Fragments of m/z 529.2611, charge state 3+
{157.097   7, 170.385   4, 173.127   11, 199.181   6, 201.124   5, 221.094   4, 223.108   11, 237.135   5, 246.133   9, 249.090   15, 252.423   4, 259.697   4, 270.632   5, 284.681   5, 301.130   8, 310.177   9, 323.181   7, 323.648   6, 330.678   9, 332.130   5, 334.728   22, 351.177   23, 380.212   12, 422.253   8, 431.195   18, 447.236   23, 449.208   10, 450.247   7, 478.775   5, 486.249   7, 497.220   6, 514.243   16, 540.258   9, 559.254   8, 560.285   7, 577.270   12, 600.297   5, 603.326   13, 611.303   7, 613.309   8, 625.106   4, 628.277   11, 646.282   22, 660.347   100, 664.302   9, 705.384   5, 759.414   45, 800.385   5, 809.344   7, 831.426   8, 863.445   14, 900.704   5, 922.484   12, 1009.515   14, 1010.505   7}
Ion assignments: 310.18 [y2 +YK]; 447.24 [y3 +H]; 603.33 [y5 +GV]; 660.35 [y6 +G]; 330.68 [y6²⁺]; 759.41 [y7 +V]; 380.21 [y7²⁺]; 922.48 [y8 +Y]; 1009.52 [y9 +S]; 249.09 [b2 +M(ox)T]; 449.21 [b4 +TV]; 577.27 [b5 +Q]; 664.30 [b6 +S]; 560.29 [y10-H2O²⁺]; 332.13 [b3-H2O]; 431.20 [b4-H2O]; 559.25 [b5-H2O]; 600.30 [b6-CH4SO]; 646.28 [b6-H2O]; 809.34 [b7-H2O]; 221.09 [a2]; 157.10 [int VG]; 173.13 [int TV-CO]; 201.12 [int TV]; 237.14 [int VH]; 301.13 [int HY]; 351.18 [int GGVH]
Sequence: M(ox)TTVQSYVGGVHYK (0.99)
Modifications: oxidation on M1
Elemental formula: C70H108N18O22S
Calculated mass: 1584.7606 Da
Precursor error: +0.5 ppm
Explained intensity: 66%
Bond coverage: 9 of 13
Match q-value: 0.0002
Protein match: Calcium-transporting ATPase (RvY_05571, A0A1D1UYJ8)
Location: 472-485
Neutral mass: 1584.761 Da

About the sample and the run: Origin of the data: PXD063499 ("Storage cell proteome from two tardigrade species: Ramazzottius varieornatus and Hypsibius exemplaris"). The study covers Ramazzottius varieornatus and Hypsibius exemplaris. Sample conditions: material: storage cells; treatment: starved 48 h. The peptides come from proteins digested with trypsin. Spectra were acquired by HCD fragmentation; the instrument was Orbitrap Exploris 480.